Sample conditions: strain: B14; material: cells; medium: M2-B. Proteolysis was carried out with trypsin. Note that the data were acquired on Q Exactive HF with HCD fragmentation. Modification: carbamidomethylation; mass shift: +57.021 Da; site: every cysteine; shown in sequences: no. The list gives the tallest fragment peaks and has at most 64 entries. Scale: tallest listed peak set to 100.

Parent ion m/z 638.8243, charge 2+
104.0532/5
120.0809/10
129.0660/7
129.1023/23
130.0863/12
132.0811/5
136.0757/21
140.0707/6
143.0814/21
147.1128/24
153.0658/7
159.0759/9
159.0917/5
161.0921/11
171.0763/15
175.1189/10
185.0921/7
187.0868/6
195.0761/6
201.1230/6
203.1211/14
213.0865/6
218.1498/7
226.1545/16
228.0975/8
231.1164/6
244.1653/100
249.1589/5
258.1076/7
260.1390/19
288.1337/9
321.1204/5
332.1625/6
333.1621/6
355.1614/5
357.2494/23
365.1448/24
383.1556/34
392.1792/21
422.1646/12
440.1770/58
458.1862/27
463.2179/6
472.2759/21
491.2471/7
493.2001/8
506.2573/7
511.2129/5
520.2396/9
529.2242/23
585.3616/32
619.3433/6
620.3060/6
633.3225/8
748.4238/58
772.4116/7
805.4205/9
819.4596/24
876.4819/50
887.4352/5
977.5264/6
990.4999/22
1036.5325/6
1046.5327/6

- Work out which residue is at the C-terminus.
  K, lysine.

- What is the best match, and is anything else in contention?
  1) [-17.0265]-QTSTGAYLDLPK, 99%

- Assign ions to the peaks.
    129.07 GA internal
  129.10 y1-H2O+
  130.09 y1-NH3+
  136.08 imm(Y)
  147.11 y1+
  159.08 TG internal
  185.09 a2+
  195.08 b2-H2O+
  213.09 b2+
  226.15 y2-H2O+
  244.17 y2+
  357.25 y3+
  383.16 b4-H2O+
  392.18 YLD internal
  440.18 b5-H2O+
  458.19 b5+
  463.22 AYLD internal
  472.28 y4+
  511.21 b6-H2O+
  529.22 b6+
  585.36 y5+
  748.42 y6+
  819.46 y7+
  876.48 y8+
  977.53 y9+
Another precursor seems to contribute: TWGQWLNSSAK, charge 2, m/z 639.32; its peaks: y2+ 218.15, b2+ 288.13, y5+ 506.26, y6+ 619.34, y7+ 805.42, y9+ 990.50